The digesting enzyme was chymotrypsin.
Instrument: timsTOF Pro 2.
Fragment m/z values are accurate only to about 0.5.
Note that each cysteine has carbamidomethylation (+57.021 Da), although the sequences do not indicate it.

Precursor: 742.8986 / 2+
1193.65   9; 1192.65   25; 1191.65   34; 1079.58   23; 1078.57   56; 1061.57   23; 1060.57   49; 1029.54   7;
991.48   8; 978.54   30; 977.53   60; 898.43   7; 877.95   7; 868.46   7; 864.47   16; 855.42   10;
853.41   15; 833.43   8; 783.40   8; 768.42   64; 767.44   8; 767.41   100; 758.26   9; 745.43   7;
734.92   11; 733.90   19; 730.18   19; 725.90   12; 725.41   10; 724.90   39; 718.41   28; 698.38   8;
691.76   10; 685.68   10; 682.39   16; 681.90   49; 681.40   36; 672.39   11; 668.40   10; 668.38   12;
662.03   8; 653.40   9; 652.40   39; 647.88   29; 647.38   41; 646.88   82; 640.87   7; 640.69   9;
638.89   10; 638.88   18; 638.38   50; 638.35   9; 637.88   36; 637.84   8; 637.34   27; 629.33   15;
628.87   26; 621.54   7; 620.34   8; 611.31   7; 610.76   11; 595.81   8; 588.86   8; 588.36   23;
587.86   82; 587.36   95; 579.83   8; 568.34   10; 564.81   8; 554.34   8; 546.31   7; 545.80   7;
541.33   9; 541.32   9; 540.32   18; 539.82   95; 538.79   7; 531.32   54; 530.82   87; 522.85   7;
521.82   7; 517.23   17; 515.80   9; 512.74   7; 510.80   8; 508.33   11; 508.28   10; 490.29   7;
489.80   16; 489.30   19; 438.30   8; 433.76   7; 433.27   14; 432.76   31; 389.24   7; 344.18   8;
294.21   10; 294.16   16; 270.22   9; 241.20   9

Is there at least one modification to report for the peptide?
No, none.

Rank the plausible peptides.
1. RIPADVDPLTITSS, near certain, 99%

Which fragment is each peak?
b7 = 767.41, b10²⁺ = 539.82, b12²⁺ = 646.88, b9 = 977.53, b10 = 1078.57, b10-H2O = 1060.57, b6 = 652.40, b11 = 1191.65, b8²⁺ = 432.76, b9 13C = 978.54, y7 = 718.41, b11 13C = 1192.65, b10 13C = 1079.58, precursor-H2O²⁺ = 733.90, y3 = 294.16, b8 = 864.47, y5 = 508.33, b2 = 270.22, b6 13C = 653.40, y8 = 833.43, b4 = 438.30, y4-H2O = 389.24, y10-H2O = 1029.54